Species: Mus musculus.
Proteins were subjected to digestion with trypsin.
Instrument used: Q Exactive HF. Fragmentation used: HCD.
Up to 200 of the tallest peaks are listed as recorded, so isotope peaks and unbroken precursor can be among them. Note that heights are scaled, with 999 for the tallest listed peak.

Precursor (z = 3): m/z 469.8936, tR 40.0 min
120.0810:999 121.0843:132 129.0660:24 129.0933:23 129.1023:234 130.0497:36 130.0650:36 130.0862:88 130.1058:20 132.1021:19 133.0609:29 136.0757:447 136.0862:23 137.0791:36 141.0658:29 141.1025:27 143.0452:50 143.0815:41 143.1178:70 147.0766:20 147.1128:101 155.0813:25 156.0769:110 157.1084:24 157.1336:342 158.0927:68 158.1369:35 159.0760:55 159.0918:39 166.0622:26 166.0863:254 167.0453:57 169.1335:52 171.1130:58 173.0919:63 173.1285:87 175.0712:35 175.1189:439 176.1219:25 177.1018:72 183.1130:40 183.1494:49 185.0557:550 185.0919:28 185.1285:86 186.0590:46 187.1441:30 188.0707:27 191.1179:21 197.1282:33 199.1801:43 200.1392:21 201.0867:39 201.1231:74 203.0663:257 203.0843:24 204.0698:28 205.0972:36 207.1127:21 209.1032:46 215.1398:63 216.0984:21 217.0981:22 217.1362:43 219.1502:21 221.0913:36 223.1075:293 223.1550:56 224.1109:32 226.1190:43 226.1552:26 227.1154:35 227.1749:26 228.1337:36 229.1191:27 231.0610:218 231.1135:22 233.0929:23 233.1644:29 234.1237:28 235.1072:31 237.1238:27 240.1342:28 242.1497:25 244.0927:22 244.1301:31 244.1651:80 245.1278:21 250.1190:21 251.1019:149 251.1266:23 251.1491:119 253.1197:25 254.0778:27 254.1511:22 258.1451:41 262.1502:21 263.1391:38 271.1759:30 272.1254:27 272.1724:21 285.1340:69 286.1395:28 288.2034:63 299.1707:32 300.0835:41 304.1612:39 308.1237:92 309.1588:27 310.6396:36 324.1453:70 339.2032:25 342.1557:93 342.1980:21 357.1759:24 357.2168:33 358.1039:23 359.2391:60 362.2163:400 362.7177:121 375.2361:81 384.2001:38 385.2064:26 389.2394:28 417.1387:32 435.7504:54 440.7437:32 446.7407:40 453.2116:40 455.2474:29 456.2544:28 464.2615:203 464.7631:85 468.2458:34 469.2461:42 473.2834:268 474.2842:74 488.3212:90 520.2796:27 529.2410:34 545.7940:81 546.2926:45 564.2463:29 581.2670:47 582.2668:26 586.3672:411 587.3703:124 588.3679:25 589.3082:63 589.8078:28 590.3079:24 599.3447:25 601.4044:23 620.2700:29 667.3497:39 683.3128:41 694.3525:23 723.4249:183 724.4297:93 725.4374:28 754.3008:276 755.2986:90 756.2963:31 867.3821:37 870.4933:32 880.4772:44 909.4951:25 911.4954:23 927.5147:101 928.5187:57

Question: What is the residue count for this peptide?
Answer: It contains 12 residues.

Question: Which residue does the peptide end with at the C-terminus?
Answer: R (arginine).

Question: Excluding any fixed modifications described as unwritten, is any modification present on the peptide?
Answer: No reportable modification.

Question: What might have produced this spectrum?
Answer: {"DDSYGFHLNAIR": "99%"}

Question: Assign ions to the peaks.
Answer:
120.0810: immonium F
136.0757: immonium Y
175.1189: y1
586.3672: y5
362.2163: y6++
157.1336: AI-CO internal
223.1075: SY-CO internal
473.2834: y4
203.0663: a2
231.0610: b2
464.2615: y8++
723.4249: y6
251.1019: SY internal
121.0843: immonium F iso1
587.3703: y5 iso1
362.7177: y6++ iso1
251.1491: HL internal
927.5147: y8
724.4297: y6 iso1
342.1557: GFH internal
308.1237: SYG internal
185.1285: AI internal
464.7631: y8++ iso1
545.7940: y9++
474.2842: y4 iso1
177.1018: GF-CO internal
285.1340: FH internal
158.0927: y1-NH3
288.2034: y2
589.3082: y10++
359.2391: y3
928.5187: y8 iso1
223.1550: HL-CO internal
435.7504: y7++
546.2926: y9++ iso1
300.0835: b3-H2O
221.0913: YG internal
137.0791: immonium Y iso1
205.0972: GF internal
228.1337: LN internal
158.1369: AI-CO internal iso1
224.1109: SY-CO internal iso1
299.1707: LNA internal
870.4933: y7
271.1759: y2-NH3
286.1395: FH internal iso1
725.4374: y6 iso2
589.8078: y10++ iso1
204.0698: a2 iso1
176.1219: y1 iso1
590.3079: y10++ iso2
157.1084: y1-H2O
233.0929: SY-H2O internal
200.1392: LN-CO internal

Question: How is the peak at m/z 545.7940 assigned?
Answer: For m/z 545.7940, the assignment is y9++: the last 9 residues (YGFHLNAIR), charge 2+.

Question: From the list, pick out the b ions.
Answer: b2.

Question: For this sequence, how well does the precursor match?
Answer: The calculated m/z comes out at 469.8932, for an error of +0.8 ppm.